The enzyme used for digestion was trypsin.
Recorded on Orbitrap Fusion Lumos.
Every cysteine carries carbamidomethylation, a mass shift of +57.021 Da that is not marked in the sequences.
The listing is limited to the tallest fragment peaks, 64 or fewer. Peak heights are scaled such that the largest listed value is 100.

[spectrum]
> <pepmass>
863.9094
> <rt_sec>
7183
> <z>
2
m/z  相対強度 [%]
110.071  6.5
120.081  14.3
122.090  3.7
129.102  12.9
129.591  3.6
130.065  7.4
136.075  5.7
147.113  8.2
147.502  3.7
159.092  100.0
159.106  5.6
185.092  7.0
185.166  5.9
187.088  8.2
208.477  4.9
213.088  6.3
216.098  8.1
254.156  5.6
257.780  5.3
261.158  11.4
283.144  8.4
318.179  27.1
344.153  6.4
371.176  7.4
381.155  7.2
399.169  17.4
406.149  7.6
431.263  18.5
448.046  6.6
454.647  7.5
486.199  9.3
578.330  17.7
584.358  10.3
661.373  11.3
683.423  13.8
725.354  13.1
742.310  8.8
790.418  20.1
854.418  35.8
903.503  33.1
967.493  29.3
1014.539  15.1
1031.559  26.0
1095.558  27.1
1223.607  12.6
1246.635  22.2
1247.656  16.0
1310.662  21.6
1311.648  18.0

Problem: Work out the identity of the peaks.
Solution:
120.081	imm(F)
129.102	y1-H2O
147.113	y1
159.092	imm(W)
213.088	b2-H2O
216.098	int. SQ
261.158	y2
318.179	y3
399.169	b3-H2O
431.263	y4
486.199	b4-H2O
578.330	y5
661.373	y6-CH4SO
725.354	y6
742.310	b6-H2O
790.418	y7-CH4SO
854.418	y7
903.503	y8-CH4SO
967.493	y8
1031.559	y9-CH4SO
1095.558	y9
1223.607	y10
1310.662	y11

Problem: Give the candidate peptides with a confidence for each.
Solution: ETWSQQIEM[Oxidation]FLGNK (99%)

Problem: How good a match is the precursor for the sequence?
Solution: The deviation from the calculated m/z of 863.9089 is +0.6 ppm.

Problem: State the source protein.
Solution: NADPH-dependent oxidoreductase (nfrA, Q99WJ6), residues 221 to 234.

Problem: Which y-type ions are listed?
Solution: y1, y2, y3, y4, y5, y6, y7, y8, y9, y10 and y11.

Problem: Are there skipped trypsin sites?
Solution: Missed sites: 0.